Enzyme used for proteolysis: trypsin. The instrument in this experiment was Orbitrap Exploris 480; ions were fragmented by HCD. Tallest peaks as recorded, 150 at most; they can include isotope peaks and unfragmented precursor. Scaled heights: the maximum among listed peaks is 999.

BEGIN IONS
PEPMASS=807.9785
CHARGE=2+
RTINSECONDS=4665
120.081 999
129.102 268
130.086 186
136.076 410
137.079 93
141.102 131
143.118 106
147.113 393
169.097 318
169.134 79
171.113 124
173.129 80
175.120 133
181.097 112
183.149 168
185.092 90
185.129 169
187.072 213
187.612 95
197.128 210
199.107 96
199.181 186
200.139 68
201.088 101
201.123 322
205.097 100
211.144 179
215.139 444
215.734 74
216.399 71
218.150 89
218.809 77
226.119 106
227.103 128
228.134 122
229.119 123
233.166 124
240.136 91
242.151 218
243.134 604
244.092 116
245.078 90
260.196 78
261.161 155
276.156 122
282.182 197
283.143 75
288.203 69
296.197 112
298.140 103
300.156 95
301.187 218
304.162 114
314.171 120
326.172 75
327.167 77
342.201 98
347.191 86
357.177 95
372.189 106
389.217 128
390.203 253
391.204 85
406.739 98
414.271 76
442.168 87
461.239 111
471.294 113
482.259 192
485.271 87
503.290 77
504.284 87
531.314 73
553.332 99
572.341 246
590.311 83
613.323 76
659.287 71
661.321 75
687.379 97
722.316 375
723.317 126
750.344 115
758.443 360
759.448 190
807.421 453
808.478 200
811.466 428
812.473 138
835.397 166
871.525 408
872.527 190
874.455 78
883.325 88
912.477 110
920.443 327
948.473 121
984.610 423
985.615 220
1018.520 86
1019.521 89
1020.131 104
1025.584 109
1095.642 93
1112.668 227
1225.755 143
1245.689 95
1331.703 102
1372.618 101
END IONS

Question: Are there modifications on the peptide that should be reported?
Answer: Modifications to report: none.

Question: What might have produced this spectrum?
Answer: ELFLQLLSVTGIGPK
Match probability: 0.99

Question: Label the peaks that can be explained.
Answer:
immonium F: 120.081
y1-H2O: 129.102
y1-NH3: 130.086
y1: 147.113
a2: 215.139
int(GIG): 228.134
b2: 243.134
y3: 301.187
b3-H2O: 372.189
int(FLQ): 389.217
b3: 390.203
b3 isotope: 391.204
y4: 414.271
y5: 471.294
b4-H2O: 485.271
b4: 503.290
y6: 572.341
y8: 758.443
y8 isotope: 759.448
y9: 871.525
y9 isotope: 872.527
y10: 984.610
y10 isotope: 985.615
y11-NH3: 1095.642
y11: 1112.668
y12: 1225.755

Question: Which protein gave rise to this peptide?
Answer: Holliday junction branch migration complex subunit RuvA (ruvA, A0A857DHE6), residues 69 to 83.